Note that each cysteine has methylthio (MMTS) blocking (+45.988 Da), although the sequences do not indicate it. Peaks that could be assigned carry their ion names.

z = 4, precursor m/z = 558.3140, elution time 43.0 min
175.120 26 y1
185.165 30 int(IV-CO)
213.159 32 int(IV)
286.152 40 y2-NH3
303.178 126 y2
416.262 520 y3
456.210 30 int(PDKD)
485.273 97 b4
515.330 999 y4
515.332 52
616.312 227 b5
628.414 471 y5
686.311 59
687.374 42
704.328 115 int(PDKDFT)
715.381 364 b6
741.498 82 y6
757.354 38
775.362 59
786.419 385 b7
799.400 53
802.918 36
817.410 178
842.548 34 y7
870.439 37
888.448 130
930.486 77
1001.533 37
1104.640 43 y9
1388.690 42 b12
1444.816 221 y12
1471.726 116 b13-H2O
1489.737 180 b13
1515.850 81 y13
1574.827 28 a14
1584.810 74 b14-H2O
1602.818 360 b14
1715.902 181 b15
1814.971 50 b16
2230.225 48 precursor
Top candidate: KNEIMVAPDKDFTLIVIQR, probability 99%
Mass error: +3.5 ppm
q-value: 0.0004
Precursor neutral mass: 2229.227 Da
Order taken from the database: K1-I4, P8-K10, D11-F12

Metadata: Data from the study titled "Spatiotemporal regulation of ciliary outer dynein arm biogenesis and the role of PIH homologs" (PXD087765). The analysed material came from Trypanosoma brucei. The sample: genotype: PIH1D1 RNAi knockdown. Digestion enzyme: trypsin. The experiment used TripleTOF 5600 as its mass spectrometer.